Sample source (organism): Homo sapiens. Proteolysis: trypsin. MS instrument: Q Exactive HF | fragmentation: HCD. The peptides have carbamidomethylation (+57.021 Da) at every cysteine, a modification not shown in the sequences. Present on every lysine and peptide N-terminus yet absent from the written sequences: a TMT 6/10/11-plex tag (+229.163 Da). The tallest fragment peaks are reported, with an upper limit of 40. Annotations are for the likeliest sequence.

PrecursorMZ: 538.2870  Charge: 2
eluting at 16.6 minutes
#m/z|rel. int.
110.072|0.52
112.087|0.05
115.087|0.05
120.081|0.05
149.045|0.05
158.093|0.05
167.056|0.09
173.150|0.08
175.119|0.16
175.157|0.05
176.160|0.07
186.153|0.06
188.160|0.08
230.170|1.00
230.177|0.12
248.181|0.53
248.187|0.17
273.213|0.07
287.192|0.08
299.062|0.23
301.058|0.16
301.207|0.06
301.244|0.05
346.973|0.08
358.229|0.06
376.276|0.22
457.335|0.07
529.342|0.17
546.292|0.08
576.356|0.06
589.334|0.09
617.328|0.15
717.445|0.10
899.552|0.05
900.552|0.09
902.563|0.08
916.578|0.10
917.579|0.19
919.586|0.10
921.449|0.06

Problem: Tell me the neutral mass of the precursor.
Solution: 1074.559 Da, from (m/z − 1.00728) × 2.

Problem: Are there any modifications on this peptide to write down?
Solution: No modifications to list.

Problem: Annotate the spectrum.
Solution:
- 175.119: y1
- 301.207: b1
- 358.229: b2
- 546.292: b4
- 617.328: b5
- 158.093: y1-NH3
- 273.213: a1
- 589.334: a5
- 110.072: imm H
- 112.087: imm R-NH3
- 120.081: imm F
- 230.170: tag ion

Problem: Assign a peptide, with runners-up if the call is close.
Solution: {"AGMGAHFR": 0.98}

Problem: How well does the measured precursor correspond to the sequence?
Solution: Theory gives m/z 538.2871; the error is then -0.1 ppm.

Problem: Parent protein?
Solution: rRNA methyltransferase 3, mitochondrial (MRM3, Q9HC36), residues 255 to 262.

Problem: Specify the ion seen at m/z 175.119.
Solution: The ion y1 gives the peak at m/z 175.119; it corresponds to the last residue (R), charge 1+.